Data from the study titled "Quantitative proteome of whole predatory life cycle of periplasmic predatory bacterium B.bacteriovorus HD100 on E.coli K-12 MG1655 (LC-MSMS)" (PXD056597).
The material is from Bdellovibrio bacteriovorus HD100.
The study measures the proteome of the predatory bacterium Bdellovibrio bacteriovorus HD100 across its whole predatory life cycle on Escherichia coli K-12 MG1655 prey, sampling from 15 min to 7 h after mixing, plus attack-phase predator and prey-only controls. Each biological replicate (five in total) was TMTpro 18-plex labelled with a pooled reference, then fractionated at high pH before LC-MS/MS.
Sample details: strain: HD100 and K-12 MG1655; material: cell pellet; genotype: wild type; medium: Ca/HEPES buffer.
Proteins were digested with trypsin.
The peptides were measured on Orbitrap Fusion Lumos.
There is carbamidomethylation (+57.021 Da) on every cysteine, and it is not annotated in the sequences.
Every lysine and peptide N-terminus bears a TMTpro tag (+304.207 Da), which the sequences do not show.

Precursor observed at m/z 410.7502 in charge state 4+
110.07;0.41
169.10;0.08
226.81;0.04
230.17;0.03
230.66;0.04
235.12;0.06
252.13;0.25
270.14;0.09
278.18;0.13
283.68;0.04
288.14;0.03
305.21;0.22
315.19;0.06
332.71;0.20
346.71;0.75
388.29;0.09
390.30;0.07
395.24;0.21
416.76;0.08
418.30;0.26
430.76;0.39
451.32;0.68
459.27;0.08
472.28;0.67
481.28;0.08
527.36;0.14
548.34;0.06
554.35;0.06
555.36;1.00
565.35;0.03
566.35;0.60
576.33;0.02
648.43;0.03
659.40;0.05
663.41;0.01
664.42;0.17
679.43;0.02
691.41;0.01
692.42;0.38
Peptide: IHHPATLDK (99%)
Elemental formula: C62[13C]14H124N16[15N]4O19; Monoisotopic mass: 1638.9703 Da; Intensity explained: 87%; Bonds covered: 8 of 8; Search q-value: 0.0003; Residues whose order the peaks leave open: none
Assignments: 110.07: imm H, 169.10: int. PA, 235.12: int. HP, 252.13: int. PAT-H2O, 270.14: int. PAT, 283.68: y(2)²⁺, 305.21: cleaved tag, 346.71: b(3)²⁺, 390.30: a(1), 395.24: b(4)²⁺, 418.30: b(1), 430.76: b(5)²⁺, 451.32: y(1), 472.28: b(6)-H2O²⁺, 481.28: b(6)²⁺, 527.36: a(2), 548.34: y(2)-H2O, 555.36: b(2), 566.35: y(2), 664.42: a(3), 679.43: y(3), 692.42: b(3)